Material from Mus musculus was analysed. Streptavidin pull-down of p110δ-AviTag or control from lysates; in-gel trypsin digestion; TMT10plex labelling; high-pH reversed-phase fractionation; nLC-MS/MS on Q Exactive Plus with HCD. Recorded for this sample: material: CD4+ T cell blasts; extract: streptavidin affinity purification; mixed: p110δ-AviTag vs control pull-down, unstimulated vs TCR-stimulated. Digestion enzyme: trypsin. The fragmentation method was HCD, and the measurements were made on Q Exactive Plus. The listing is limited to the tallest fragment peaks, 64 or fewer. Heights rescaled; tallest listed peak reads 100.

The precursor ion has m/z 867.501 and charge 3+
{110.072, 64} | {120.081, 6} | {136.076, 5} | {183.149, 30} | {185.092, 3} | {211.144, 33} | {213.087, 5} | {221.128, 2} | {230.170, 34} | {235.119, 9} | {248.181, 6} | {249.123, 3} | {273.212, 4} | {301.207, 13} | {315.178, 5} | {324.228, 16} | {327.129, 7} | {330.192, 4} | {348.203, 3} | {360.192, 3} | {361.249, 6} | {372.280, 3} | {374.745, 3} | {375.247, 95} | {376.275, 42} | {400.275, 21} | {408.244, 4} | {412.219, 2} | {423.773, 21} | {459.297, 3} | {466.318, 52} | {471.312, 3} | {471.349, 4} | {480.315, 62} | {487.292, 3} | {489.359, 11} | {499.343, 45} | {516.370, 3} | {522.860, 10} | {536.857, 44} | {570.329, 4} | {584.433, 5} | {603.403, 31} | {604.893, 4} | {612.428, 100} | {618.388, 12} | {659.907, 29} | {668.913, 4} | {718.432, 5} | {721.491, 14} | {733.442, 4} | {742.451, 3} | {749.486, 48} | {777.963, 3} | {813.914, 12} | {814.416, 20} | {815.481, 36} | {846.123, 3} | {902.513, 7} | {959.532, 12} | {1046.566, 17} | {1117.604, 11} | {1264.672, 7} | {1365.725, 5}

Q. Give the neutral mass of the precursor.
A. A neutral mass of 2599.481 Da follows from (m/z − 1.00728) × 3.

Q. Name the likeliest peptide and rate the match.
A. [+229.1629]-AVVLHPLLYTFASGSPDNIK[+229.1629]
Posterior probability: 90%

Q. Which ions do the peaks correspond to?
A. 110.072 (imm. H) | 120.081 (imm. F) | 136.076 (imm. Y) | 183.149 (internal PL-CO) | 185.092 (internal SP) | 211.144 (internal PL) | 213.087 (internal PD) | 221.128 (internal TF-CO) | 230.170 (cleaved tag) | 235.119 (internal HP) | 249.123 (internal TF) | 273.212 (a1) | 301.207 (b1) | 324.228 (internal PLL) | 327.129 (internal PDN) | 348.203 (internal LHP) | 372.280 (a2) | 375.247 (b5^2) | 376.275 (y1) | 400.275 (b2) | 408.244 (y5^2) | 423.773 (b6^2) | 471.312 (b7-H2O^2) | 471.349 (a3) | 480.315 (b7^2) | 487.292 (internal PLLY) | 489.359 (y2) | 499.343 (b3) | 536.857 (b8^2) | 584.433 (a4) | 603.403 (y3) | 612.428 (b4) | 618.388 (b9^2) | 659.907 (b10-H2O^2) | 668.913 (b10^2) | 718.432 (y4) | 721.491 (a5) | 733.442 (b11-H2O^2) | 742.451 (b11^2) | 749.486 (b5) | 777.963 (b12^2) | 815.481 (y5) | 902.513 (y6) | 959.532 (y7) | 1046.566 (y8) | 1117.604 (y9) | 1264.672 (y10) | 1365.725 (y11)

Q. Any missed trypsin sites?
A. Missed sites: 0.

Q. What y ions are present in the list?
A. y1, y2, y3, y4, y5, y6, y7, y8, y9, y10 and y11.